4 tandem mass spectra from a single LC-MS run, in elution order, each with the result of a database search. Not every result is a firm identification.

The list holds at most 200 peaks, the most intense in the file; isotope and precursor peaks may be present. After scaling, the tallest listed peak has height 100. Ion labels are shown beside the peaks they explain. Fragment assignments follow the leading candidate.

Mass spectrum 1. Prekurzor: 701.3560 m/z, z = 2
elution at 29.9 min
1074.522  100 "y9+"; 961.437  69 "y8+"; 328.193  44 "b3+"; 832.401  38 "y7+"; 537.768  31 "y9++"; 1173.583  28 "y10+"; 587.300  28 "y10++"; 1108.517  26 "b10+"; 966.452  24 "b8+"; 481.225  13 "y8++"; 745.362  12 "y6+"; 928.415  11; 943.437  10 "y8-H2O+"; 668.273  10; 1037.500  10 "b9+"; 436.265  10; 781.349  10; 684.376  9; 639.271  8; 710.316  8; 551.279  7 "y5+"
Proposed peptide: DLVIESH[+57.0215]DAAFK
Certainty: 0.75
Observed mass: 1400.697 Da

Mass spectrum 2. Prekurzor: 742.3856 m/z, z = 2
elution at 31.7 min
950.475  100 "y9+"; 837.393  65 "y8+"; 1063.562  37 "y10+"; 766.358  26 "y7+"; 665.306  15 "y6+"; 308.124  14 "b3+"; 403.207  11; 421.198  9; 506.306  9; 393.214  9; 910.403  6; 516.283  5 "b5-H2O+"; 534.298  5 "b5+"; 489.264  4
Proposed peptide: YGSLIIATGC[+57.0215]TASR[+14.0157]
Certainty: 0.35
Observed mass: 1482.757 Da

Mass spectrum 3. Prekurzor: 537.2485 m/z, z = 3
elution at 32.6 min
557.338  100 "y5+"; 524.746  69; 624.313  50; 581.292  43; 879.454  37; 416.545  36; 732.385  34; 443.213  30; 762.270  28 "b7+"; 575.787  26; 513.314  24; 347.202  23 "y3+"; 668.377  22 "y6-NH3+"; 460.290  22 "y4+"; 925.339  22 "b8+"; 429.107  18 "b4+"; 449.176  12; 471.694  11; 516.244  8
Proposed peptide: AGEM[+15.9949]LYGYQPLATR + an aluminium ion in place of three protons (+23.958 Da) (site open)
Certainty: 0.40
Observed mass: 1608.724 Da

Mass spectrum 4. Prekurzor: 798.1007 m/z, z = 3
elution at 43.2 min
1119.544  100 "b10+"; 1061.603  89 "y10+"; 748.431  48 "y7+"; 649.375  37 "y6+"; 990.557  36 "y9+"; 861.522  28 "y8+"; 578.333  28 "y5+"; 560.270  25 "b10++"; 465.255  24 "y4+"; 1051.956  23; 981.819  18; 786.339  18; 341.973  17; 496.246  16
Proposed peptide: ILDKFDGNSELVAELVALNGFK
Certainty: 0.90
Modifications: none; Error: +4.9 ppm; Intensity explained: 82%; Observed mass: 2391.280 Da; Residues whose order the peaks leave open: I1-E10, L11-V12, N19-K22

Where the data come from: The sample derives from Arabidopsis thaliana. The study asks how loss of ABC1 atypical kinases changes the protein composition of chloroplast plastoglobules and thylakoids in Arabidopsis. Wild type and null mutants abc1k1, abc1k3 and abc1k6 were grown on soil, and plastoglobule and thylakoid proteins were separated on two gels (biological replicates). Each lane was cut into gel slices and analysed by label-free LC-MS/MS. Thylakoids pelleted from leaf homogenate; plastoglobules released by sonication and floated on sucrose, lyophilized; SDS-PAGE, lanes cut into 7 or 9 slices, in-gel trypsin digestion; label-free nano-LC-MS/MS on Q Exactive. The sample: strain: Col-0; time: 2.5 weeks growth; medium: soil, 16 hour photoperiod. Peptides were generated by digestion with trypsin. Instrument: Q Exactive.